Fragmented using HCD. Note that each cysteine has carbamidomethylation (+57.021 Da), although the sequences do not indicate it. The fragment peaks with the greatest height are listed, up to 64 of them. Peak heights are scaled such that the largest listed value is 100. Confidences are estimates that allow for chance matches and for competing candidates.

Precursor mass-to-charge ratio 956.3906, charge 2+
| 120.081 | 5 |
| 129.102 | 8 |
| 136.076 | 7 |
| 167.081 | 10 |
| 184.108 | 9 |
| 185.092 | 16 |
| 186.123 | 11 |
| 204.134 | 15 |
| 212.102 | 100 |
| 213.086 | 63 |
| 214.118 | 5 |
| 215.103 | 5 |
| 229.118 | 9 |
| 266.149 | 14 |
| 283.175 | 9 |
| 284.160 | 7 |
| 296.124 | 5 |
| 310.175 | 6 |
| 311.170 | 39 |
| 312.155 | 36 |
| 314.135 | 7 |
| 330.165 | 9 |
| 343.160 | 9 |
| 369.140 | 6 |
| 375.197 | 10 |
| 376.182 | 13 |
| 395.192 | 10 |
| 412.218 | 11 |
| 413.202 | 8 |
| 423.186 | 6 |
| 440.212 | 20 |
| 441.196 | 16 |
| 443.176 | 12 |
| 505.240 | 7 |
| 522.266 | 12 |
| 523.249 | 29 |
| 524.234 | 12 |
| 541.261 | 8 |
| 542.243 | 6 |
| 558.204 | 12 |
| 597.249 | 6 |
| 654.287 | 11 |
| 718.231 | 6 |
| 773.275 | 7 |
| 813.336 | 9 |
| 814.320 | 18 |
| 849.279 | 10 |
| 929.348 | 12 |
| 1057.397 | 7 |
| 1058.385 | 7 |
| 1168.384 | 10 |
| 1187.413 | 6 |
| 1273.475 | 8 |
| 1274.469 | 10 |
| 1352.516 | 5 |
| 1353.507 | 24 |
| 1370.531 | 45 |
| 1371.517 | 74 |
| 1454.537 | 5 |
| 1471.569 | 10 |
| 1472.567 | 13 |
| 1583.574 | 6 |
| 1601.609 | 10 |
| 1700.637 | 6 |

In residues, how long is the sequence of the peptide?
Residue count: 17.

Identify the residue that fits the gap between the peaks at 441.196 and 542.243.
The residue matching the gap of 101.047 is threonine (T), residue mass 101.048.

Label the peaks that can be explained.
204.134 [y2], 375.197 [y4], 522.266 [y5], 813.336 [y7], 1057.397 [y9], 1273.475 [y11], 1370.531 [y12], 1471.569 [y13], 213.086 [b2], 312.155 [b3], 441.196 [b4], 542.243 [b5], 129.102 [y1-H2O], 186.123 [y2-H2O], 505.240 [y5-NH3], 1352.516 [y12-H2O], 1353.507 [y12-NH3], 423.186 [b4-H2O], 524.234 [b5-H2O], 185.092 [a2], 284.160 [a3], 413.202 [a4], 296.124 [internal-PSE-H2O], 314.135 [internal-PSE], 330.165 [internal-VET], 443.176 [internal-PSEE], 558.204 [internal-PSEED], 718.231 [internal-PSEEDC], 120.081 [immonium F], 1274.469 [y11 iso1], 1472.567 [y13 iso1]

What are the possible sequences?
PDVETPSEEDCMFGNGK, firm